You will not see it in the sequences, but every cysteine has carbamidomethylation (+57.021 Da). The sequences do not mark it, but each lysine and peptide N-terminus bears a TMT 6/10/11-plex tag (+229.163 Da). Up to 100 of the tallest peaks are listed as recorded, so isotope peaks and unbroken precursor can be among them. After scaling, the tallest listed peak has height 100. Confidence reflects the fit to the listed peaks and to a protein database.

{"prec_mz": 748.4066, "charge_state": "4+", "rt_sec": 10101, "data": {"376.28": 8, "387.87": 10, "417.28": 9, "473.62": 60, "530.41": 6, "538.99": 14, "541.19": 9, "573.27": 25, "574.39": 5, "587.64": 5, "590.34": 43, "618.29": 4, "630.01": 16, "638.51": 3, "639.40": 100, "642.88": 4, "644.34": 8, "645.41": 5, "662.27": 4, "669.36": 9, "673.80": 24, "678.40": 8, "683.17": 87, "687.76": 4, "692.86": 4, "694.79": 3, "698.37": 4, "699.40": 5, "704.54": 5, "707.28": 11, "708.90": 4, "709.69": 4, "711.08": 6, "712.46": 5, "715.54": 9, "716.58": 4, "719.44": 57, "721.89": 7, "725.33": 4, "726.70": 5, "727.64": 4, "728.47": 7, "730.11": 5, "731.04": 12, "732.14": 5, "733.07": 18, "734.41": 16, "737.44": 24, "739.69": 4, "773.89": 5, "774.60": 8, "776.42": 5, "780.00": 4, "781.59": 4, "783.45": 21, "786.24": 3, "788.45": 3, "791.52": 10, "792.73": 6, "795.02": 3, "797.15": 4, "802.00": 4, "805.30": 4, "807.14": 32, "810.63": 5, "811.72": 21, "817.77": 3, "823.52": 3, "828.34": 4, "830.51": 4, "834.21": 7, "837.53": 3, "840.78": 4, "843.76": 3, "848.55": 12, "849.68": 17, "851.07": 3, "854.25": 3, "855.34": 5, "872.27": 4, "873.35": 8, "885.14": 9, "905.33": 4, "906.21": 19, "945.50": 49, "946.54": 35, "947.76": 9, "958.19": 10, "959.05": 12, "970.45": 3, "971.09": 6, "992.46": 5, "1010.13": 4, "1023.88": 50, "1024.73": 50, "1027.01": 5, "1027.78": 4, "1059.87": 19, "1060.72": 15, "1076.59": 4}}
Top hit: LAVNM(ox)VPFPRLHFFMPGFAPLTSR
Assignment confidence: highly likely
Runners-up: nothing close
Modified residues: oxidation on M5; Precursor mass error: -1.8 ppm; Bond coverage: 9 of 23
Peak assignments: 639.40 b14 3+, 473.62 y9 2+, 1023.88 b15 2+, 945.50 y9, 590.34 b13 3+, 946.54 y9 M+1, 807.14 b19 3+, 573.27 y5, 1059.87 y18 2+, 538.99 y10 2+, 848.55 y8, 958.19 b14 2+, 791.52 y7, 541.19 y14 3+ or b12 3+, 873.35 b6, 644.34 y6, 574.39 y5 M+1, 1076.59 y10, 970.45 b7

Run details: The sample was taken from Homo sapiens. The sample: material: cells; health: high grade serous ovarian cancer; extract: acetyl-lysine peptide enrichment (acetylome); multiplexed conditions: cell line pairs (platinum-sensitive and resistant), carboplatin 8 h, 24 h or vehicle, plus bridge channel. Proteins were subjected to digestion with trypsin. For these measurements the instrument was Orbitrap Fusion and fragmentation was done by CID. Fragment m/z values are accurate only to about 0.5.